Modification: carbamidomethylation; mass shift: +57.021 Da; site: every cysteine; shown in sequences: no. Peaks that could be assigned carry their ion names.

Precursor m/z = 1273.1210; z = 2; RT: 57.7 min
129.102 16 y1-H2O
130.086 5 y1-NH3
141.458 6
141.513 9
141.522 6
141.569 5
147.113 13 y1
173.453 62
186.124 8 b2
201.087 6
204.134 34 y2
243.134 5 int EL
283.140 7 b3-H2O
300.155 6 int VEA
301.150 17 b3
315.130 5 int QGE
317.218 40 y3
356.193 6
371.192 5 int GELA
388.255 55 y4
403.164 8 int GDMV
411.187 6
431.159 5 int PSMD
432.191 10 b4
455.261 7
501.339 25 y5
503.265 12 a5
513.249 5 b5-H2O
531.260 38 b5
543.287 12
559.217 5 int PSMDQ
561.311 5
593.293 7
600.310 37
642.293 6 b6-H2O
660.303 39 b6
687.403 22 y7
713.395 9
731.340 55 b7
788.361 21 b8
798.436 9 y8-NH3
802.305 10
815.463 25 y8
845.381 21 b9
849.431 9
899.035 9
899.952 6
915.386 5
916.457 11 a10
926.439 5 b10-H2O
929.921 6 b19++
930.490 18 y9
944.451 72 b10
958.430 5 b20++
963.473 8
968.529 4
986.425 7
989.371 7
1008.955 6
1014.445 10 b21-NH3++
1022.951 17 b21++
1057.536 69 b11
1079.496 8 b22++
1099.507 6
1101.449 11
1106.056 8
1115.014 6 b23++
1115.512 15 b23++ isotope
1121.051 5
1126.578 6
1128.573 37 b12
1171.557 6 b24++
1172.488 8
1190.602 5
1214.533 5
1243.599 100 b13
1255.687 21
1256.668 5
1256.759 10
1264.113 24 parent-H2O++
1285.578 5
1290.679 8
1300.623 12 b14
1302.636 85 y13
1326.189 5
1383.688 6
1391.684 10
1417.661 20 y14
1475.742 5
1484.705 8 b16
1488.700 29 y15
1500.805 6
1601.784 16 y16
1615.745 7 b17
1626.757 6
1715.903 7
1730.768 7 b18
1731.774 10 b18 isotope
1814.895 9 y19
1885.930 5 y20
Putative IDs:
* KGDMVEAGGVIADGPSMDQGELAIGK (prob. 0.98)
PTMs: none | Mass error: +2.9 ppm | Source protein: DNA-directed RNA polymerase subunit beta (rpoB, A0AA86AJL6) | Residues: 786-811 | Precursor neutral mass: 2544.227 Da | Residues whose order the peaks leave open: K1-G2, P15-S16
Probable co-eluting peptide: EAIEFDDTGYSENINSTGDTQLK, 2+, precursor 1274.08. Ions: b2 201.087, y8 849.431, y9 963.473, y11 1190.602, y15 1626.757

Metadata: The study covers Sulfurospirillum multivorans and Sulfurospirillum cavolei NBRC 109482. Recorded for this sample: material: cells; extract: crude extract, short SDS gel cleanup. The proteins underwent trypsin digestion. Instrument: Orbitrap Fusion, HCD.